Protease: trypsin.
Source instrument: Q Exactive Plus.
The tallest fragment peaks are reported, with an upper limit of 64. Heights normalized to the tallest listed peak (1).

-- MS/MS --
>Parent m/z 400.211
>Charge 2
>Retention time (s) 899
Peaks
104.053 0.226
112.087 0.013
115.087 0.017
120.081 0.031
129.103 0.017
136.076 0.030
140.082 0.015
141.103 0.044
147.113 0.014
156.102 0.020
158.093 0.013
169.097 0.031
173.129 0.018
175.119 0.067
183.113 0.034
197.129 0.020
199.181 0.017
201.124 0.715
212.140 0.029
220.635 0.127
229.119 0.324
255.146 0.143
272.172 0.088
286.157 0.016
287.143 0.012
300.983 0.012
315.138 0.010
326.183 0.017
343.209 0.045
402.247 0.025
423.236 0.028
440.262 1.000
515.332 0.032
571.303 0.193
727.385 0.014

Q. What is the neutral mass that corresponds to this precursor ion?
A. 798.407 Da [(m/z − 1.00728) × 2].

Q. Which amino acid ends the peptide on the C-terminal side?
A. R (arginine).

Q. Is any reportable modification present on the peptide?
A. None.

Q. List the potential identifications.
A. DLMPAPR
Reliability: 0.99
Alternative assignments: none

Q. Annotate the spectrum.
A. Imm-M = 104.053 | Imm-R-NH3 = 112.087 | internal PA-CO = 141.103 | y1-NH3 = 158.093 | internal PA = 169.097 | y1 = 175.119 | a2 = 201.124 | y4(2+) = 220.635 | b2 = 229.119 | y2-NH3 = 255.146 | y2 = 272.172 | y5(2+) = 286.157 | y3-NH3 = 326.183 | y3 = 343.209 | y4-NH3 = 423.236 | y4 = 440.262 | y5 = 571.303